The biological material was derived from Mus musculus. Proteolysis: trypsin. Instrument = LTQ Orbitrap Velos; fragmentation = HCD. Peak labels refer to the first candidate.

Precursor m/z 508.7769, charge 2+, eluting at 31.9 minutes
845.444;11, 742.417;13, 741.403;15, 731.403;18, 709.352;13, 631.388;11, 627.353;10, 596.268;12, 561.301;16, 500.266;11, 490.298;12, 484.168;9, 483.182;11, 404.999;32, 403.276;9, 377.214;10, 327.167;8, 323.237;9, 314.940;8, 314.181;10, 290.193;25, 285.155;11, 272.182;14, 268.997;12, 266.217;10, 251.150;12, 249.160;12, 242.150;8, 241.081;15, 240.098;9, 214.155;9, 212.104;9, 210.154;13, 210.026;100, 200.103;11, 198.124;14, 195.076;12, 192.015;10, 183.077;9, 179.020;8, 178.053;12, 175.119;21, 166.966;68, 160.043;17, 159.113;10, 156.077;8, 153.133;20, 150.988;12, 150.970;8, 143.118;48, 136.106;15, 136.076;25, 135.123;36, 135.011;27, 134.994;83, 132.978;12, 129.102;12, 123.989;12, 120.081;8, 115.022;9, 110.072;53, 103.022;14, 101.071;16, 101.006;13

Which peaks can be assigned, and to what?
153.13	y1+ +K[+6.0201]
290.19	y2+ +H
403.28	y3+ +L
631.39	y5+ +DL
135.12	y1-H2O+
136.11	y1-NH3+
272.18	y2-H2O+
742.42	y6-NH3+
240.10	b2-H2O+
241.08	b2-NH3+
483.18	b4-H2O+
484.17	b4-NH3+
596.27	b5-H2O+
709.35	b6-H2O+
101.07	a1+
500.27	precursor-NH3++
110.07	imm(H)

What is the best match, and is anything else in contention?
#1 QEQDLLHK[+6.0201] - 0.99

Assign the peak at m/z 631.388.
What appears at m/z 631.388 is y5+, namely the last 5 residues (DLLHK), charge 1+.

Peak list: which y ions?
y1, y2, y3 and y5.

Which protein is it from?
Myb-binding protein 1A (Mybbp1a, Q7TPV4), residues 867 to 874.

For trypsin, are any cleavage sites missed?
No, none.